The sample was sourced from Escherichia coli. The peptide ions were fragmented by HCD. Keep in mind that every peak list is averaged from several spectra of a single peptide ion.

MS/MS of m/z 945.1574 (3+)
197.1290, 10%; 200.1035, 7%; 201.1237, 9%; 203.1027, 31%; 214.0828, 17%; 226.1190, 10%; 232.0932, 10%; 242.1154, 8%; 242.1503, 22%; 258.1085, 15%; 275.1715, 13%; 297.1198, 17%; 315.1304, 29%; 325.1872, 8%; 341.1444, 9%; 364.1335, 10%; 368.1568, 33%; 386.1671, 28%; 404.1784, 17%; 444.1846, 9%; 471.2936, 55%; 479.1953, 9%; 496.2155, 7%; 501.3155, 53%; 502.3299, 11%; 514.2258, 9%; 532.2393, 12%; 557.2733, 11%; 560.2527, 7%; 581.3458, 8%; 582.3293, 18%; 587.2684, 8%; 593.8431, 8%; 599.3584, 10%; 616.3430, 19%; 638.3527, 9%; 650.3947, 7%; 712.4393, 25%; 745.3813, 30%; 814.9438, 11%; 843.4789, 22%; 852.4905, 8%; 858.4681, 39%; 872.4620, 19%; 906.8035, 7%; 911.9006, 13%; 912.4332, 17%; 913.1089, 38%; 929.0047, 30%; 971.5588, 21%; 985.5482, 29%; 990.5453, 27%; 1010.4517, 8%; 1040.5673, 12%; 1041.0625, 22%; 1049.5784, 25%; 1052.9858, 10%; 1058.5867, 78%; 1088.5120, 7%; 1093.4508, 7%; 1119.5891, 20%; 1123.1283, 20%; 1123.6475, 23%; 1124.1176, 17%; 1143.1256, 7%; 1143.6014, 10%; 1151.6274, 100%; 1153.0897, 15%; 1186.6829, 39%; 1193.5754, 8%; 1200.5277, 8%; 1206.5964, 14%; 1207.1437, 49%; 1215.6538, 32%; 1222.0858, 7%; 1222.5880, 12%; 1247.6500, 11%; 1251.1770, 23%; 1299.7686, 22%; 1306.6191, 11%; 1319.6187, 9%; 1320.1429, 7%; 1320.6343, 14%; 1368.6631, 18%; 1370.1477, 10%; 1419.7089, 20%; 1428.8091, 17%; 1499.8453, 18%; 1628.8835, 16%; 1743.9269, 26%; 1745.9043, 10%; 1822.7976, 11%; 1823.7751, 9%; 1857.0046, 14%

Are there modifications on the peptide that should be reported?
Nope.

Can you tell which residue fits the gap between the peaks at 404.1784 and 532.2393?
The distance between the peaks is 128.0609, which fits the residue mass of glutamine (Q), 128.0586.

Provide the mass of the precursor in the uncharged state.
Mass (neutral) 2832.450 Da, computed as (m/z − 1.00728) × 3.

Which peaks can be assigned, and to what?
y5 at 501.3155; y6 +D at 616.3430; y7 +E at 745.3813; y8 +L at 858.4681; y9 +L at 971.5588; y10 +S at 1058.5867; y11 +K at 1186.6829; y11²⁺ at 593.8431; y12 +L at 1299.7686; y12²⁺ at 650.3947; y13 +E at 1428.8091; y14 +A at 1499.8453; y15 +E at 1628.8835; y15²⁺ at 814.9438; y16 +D at 1743.9269; y16²⁺ at 872.4620; y17 +L at 1857.0046; y17²⁺ at 929.0047; y18²⁺ +L at 985.5482; y19²⁺ +Q at 1049.5784; y21²⁺ +GF at 1151.6274; y22²⁺ +Q at 1215.6538; y23²⁺ +A at 1251.1770; b3 +SGS at 232.0932; b5 +TA at 404.1784; b6 +Q at 532.2393; y10-H2O at 1040.5673; y19-NH3²⁺ at 1041.0625; y22-NH3²⁺ at 1207.1437; b3-H2O at 214.0828; b4-H2O at 315.1304; b5-H2O at 386.1671; b6-H2O at 514.2258; AQ internal at 200.1035; SL internal at 201.1237; QL internal at 242.1503

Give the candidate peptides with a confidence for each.
SGSTAQGFQLLDEAELKSLLEDGGVIR
Conf.: 0.99

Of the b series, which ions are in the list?
b3, b5 and b6.

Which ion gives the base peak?
The signal at m/z 1151.6274 corresponds to y21²⁺, namely the last 21 residues (GFQLLDEAELKSLLEDGGVIR), charge 2+.